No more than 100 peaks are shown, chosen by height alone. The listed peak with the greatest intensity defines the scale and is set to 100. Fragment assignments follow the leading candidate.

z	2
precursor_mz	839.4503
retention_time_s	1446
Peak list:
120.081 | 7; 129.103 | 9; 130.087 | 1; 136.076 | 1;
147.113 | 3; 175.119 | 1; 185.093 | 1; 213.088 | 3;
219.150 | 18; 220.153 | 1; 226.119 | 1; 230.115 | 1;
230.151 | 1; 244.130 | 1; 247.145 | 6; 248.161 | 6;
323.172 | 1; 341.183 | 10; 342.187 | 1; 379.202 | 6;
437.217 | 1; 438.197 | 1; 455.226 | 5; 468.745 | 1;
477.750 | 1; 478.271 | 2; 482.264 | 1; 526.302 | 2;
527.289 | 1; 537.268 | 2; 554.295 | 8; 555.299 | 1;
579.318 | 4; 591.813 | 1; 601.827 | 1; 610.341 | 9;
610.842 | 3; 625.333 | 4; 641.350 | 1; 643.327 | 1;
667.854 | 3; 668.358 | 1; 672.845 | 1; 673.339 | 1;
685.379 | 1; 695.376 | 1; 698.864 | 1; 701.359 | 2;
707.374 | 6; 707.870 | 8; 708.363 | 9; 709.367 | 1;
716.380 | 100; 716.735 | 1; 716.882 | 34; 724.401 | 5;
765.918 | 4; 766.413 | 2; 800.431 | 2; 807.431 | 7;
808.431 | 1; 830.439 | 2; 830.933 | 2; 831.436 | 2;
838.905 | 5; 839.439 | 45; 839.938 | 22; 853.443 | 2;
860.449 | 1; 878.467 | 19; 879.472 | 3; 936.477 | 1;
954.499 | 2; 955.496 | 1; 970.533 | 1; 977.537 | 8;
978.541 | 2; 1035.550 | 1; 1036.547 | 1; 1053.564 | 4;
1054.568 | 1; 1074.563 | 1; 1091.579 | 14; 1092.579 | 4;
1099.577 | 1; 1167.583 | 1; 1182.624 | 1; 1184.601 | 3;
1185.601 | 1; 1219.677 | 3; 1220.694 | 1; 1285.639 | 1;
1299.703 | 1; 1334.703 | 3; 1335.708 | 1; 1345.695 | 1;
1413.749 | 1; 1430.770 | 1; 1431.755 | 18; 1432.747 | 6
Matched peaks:
y1 +K: 147.113
y2 +T: 248.161
y3 +M: 379.202
y4 +V: 478.271
y5 +T: 579.318
y6 +E: 708.363
y7 +V: 807.431
y8 +A: 878.467
y9 +V: 977.537
y10 +N: 1091.579
y11 +K: 1219.677
y11^2+: 610.341
y12 +D: 1334.703
y12^2+: 667.854
y13 +P: 1431.755
y13^2+: 716.380
y14^2+ +V: 765.918
b2 +FV: 247.145
b6: 701.359
b7 +V: 800.431
b9 +AV: 970.533
b10 +E: 1099.577
b12 +TV: 1299.703
y1-H2O: 129.103
y1-NH3: 130.087
y2-H2O: 230.151
y8-H2O: 860.449
y11-NH3^2+: 601.827
y13-H2O: 1413.749
y13-H2O^2+: 707.374
y13-NH3^2+: 707.870
b11-H2O: 1182.624
b11-H2O^2+: 591.813
b12-H2O^2+: 641.350
a2: 219.150
precursor-H2O^2+: 830.439
int PD-CO: 185.093
int PD: 213.088
int DK: 244.130
int PDK: 341.183
int PDKN: 455.226
int PDKNV: 554.295
int PDKNVA: 625.333
imm F: 120.081
a2 isotope: 220.153
int PDK isotope: 342.187
int PDKNV isotope: 555.299
y11^2+ isotope: 610.842
y12^2+ isotope: 668.358
y6 isotope: 709.367
y13^2+ isotope: 716.882
y14^2+ isotope: 766.413
y7 isotope: 808.431
y8 isotope: 879.472
y9 isotope: 978.541
y10 isotope: 1092.579
y12 isotope: 1335.708
y13 isotope: 1432.747
First choice: FVPDKNVAVETVMTK [almost certain, 99%]
Formula: C75H124N18O23S; Calculated monoisotopic mass: 1676.8807 Da; Share of listed intensity explained: 76%; Bond coverage: 14 of 14; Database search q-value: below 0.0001; Protein: Inosine-5'-monophosphate dehydrogenase (guaB, Q6M0Y5); Protein's organism: Methanococcus maripaludis

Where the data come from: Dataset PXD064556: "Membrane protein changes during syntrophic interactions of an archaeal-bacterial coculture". The study covers Nitratidesulfovibrio vulgaris str. Hildenborough and Methanococcus maripaludis S2. Conditions of this sample: treatment: monoculture; material: whole cells; medium: CCMA medium, anaerobic, 37 °C; time: stationary phase. Enzyme: trypsin. MS/MS on Orbitrap Exploris 480, fragmentation by HCD.